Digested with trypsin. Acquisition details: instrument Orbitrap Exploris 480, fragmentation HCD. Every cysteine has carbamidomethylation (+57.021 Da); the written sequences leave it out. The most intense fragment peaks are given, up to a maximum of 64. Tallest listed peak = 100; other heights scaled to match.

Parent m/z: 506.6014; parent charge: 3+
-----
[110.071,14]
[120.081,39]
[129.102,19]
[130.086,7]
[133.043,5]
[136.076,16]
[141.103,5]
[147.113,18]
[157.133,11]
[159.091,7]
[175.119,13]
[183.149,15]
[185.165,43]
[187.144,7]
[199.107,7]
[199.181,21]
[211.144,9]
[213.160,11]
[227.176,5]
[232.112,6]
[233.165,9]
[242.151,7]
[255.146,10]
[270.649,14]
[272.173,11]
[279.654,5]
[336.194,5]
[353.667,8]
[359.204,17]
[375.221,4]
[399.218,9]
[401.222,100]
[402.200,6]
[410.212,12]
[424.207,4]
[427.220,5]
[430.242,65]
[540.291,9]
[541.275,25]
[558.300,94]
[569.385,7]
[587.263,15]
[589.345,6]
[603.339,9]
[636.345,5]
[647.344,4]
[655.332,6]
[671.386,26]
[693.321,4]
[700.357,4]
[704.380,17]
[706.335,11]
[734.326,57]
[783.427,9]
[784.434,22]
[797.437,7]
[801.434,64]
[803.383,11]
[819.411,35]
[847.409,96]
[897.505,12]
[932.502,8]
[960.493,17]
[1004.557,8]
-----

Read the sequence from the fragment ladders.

Charge 3+ and m/z 506.6014 put the neutral mass of the precursor at 1516.782 Da.

y ions read from the C-terminal end; the starting point is water plus a proton (19.018):
y1 175.119: +156.101 = R
y2 272.173: +97.054 = P
y3 359.204: +87.031 = S
y4 430.242: +71.038 = A
y5 558.300: +128.058 = Q
y6 671.386: +113.086 = L/I
Remainder from the last y ion to MH+: 846.40 = a gap of unknown composition

Start at 1.007 (a proton) and follow the b series from the N-terminus:
b 587.263: +586.256 = a gap of unknown composition
b 734.326: +147.063 = F
b 847.409: +113.083 = L/I
b 960.493: +113.084 = L/I

Combined: [gap 586.256]FLLQASPR. These steps give only the mass of each gap. L stands for leucine or isoleucine, which have the same mass.

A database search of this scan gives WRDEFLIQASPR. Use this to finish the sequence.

586.256 = WRDE (calculated 586.250)
The whole peptide comes to 1516.779 Da, against 1516.782 measured.

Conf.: 0.99
Ions assigned: 120.081 [Imm-F], 159.091 [Imm-W], 175.119 [y1], 199.181 [internal LI-CO], 227.176 [internal LI], 242.151 [internal IQ], 255.146 [y2-NH3], 270.649 [y5-H2O^2+], 272.173 [y2], 279.654 [y5^2+], 336.194 [y6^2+], 359.204 [y3], 424.207 [b6^2+], 430.242 [y4], 540.291 [y5-H2O], 541.275 [y5-NH3], 558.300 [y5], 587.263 [b4], 671.386 [y6], 706.335 [a5], 734.326 [b5], 819.411 [a6], 847.409 [b6], 932.502 [a7], 960.493 [b7]